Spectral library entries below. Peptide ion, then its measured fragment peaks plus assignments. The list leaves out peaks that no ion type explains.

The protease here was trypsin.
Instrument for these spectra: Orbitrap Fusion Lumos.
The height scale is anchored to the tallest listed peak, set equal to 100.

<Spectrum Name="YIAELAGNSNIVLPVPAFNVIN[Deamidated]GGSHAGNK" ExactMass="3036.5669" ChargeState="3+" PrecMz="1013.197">
<MZ>842.371 1483.723 727.345 955.454 1679.840 249.159 529.274 243.108 277.154 1168.566 430.205 1315.647 477.227 310.212 1054.524 314.172 1033.487 824.367 348.191 1146.577 670.329 385.205 389.214 526.272 1016.470 1129.552 294.181 938.432 1369.633 1661.843</MZ>
<h>100.0 83.9 79.0 73.1 61.5 37.3 33.5 28.4 28.0 27.1 23.2 23.2 21.7 20.5 19.0 19.0 17.7 16.3 16.1 11.2 11.1 10.7 10.7 10.7 10.6 10.2 9.4 8.8 7.7 7.2</h>
<label>"y9" "y15" "y8" "y10" "y17" "a2" "PAFNV internal" "AGN internal" "b2" "y12" "PAFN internal" "y13" "b4" "VLP internal" "y11" "IAE internal" "b10" "y9-H2O" "b3" "b11" "y7" "AELA internal" "y4" "y5" "b10-NH3" "b11-NH3" "PVP internal" "y10-NH3" "y14-NH3" "y17-H2O"</label>
</Spectrum>
Certainty: 0.99

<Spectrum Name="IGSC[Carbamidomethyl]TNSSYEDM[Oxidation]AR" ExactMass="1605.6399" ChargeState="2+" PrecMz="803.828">
<MZ>910.388 175.119 736.322 329.191 974.380 637.263 1429.565 887.357 573.260 171.113 800.326 1189.485 508.221 258.144 444.223 393.191 158.092 240.134 246.156</MZ>
<h>100.0 62.5 55.9 42.2 39.2 37.5 35.2 32.9 27.2 25.5 22.1 20.4 18.6 17.6 16.6 14.8 14.3 14.1 14.0</h>
<label>"y8-CH4SO" "y1" "y6-CH4SO" "y3-CH4SO" "y8" "y5" "y13-CH4SO" "y7" "y5-CH4SO" "b2" "y6" "y10" "y4" "b3" "y4-CH4SO" "y3" "y1-NH3" "b3-H2O" "y2"</label>
</Spectrum>
Certainty: 0.99